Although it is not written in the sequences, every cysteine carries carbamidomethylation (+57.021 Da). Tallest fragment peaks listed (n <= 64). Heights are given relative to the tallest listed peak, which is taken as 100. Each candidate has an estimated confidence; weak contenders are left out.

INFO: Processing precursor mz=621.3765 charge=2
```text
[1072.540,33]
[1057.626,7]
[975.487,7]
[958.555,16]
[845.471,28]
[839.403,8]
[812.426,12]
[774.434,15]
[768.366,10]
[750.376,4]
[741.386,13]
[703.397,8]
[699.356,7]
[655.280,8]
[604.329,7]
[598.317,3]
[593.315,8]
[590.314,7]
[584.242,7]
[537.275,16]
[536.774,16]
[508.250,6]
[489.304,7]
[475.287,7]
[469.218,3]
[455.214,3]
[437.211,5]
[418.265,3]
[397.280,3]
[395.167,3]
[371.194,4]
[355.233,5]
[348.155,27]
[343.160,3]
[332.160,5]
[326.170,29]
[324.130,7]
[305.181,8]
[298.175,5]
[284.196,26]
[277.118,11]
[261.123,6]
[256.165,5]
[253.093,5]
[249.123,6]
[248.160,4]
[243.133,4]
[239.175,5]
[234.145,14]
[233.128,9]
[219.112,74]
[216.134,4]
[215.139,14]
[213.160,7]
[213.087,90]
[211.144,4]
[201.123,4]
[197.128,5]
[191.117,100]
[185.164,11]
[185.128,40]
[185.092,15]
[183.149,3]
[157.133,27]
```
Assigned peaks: y2+ +TK at 248.160, y4+ +NL at 475.287, y5+ +D at 590.314, y6+ +L at 703.397, y7+ +A at 774.434, y8+ +A at 845.471, y9+ +I at 958.555, y10+ +V at 1057.626, b2+ +AI at 185.128, b3+ +V at 284.196, b4+ +I at 397.280, a2+ at 157.133, int(IAA) at 256.165, int(LDN) at 343.160, int(VIAA) at 355.233, int(AALD) at 371.194
Leading candidate: AIVIAALDNLTK (99%)
Mods: none | Formula: C56H100N14O17 | Mass error: -0.5 ppm | Bonds covered: 8 of 11 | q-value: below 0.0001 | Observed mass: 1240.738 Da
Likely also present: AFELPDLPYAHDALASK, charge 3, m/z 619.98; its peaks: b2+ at 219.112, y2+ at 234.145, y3+ at 305.181, b3+ at 348.155, y4+ at 418.265, y5+ at 489.304, y6+ at 604.329, y7+ at 741.386, y8+ at 812.426, y9+ at 975.487, y10+ at 1072.540

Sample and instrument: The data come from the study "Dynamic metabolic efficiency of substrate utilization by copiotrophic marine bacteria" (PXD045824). The study's record names Alteromonas macleodii and Ruegeria pomeroyi DSS-3. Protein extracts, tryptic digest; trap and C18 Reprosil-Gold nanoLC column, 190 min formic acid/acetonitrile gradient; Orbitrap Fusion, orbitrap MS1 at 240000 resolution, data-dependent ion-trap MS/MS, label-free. The enzyme used for digestion was trypsin. The mass spectrometer was Orbitrap Fusion.